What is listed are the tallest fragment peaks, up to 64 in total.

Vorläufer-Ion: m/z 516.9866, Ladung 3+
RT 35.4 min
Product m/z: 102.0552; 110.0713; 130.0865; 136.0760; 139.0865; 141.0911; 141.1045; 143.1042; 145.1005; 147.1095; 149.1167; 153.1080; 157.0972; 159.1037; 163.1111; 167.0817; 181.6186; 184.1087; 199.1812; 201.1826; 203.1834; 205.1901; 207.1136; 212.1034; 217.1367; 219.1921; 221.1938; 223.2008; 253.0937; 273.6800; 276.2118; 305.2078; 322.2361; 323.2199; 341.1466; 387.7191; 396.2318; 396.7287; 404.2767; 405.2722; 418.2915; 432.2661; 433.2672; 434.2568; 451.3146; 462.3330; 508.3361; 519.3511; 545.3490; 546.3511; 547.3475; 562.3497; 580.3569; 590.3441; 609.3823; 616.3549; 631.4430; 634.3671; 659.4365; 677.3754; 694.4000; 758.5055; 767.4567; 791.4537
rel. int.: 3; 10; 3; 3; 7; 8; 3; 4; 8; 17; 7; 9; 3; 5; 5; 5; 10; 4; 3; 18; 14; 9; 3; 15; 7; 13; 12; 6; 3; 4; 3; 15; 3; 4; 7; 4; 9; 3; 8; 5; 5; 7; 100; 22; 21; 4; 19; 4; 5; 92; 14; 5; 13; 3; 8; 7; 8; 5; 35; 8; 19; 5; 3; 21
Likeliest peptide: (+304.21)-QLIVPNEK(+304.21) - 99%
Modified residues: an iTRAQ 8-plex tag on the N-terminus and an iTRAQ 8-plex tag on K8; Formula: C56[13C]14H121N17[15N]2O19; Calculated monoisotopic mass: 1547.9497 Da; Mass error: -7.5 ppm; Share of listed intensity explained: 52%; Bond coverage: 7 of 7; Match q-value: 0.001; Protein: AP-3 complex subunit beta (AP3B1, A0A452F703); Organism: Capra hircus
Marked peaks:
  102.0552 Imm-E
  184.1087 internal PN-CO
  212.1034 internal PN
  341.1466 internal PNE
  387.7191 y4-NH3++
  396.2318 y4++
  405.2722 a1
  433.2672 b1
  451.3146 y1
  546.3511 b2
  562.3497 y2-H2O
  580.3569 y2
  631.4430 a3
  659.4365 b3
  677.3754 y3-NH3
  694.4000 y3
  758.5055 b4
  791.4537 y4

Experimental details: Sample: Capra hircus. Sample conditions: strain: Anhui white goat; material: ovary; itraq mix: prepubertal and pubertal ovaries. Protease for the digest: trypsin. Instrument: Q Exactive HF.